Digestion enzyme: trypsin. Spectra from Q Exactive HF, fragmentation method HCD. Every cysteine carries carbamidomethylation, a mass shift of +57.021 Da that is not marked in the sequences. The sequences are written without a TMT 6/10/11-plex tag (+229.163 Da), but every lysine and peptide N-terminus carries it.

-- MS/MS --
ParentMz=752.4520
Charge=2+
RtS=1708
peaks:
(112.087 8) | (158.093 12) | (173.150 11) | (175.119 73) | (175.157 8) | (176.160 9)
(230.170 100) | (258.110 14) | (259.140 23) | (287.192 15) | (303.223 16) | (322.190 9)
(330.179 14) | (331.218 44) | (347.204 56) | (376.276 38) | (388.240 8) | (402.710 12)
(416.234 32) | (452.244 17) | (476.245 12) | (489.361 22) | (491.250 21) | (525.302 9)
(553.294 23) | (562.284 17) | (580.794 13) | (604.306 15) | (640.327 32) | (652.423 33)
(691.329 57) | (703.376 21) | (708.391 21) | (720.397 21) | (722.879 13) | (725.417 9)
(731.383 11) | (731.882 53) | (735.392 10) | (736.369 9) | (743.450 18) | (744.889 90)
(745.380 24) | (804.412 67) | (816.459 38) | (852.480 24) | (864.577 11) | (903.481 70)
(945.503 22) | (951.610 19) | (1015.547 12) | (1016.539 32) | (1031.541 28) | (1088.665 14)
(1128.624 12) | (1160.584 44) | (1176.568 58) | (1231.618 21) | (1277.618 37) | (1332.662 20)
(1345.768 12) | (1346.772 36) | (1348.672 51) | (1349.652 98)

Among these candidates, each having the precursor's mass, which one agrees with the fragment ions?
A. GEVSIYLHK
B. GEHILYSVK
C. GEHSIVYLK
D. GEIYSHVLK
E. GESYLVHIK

GEHSIVYLK, choice C.

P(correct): 0.99
Assignments:
230.170 → intact tag
376.276 → y1
652.423 → y3
640.327 → b4
416.234 → b2
852.480 → b6
553.294 → b3
489.361 → y2
951.610 → y6
743.450 → p-H2O 2+
287.192 → b1
1088.665 → y7
1015.547 → b7
1128.624 → b8
864.577 → y5
735.392 → b5-H2O
525.302 → a3
388.240 → a2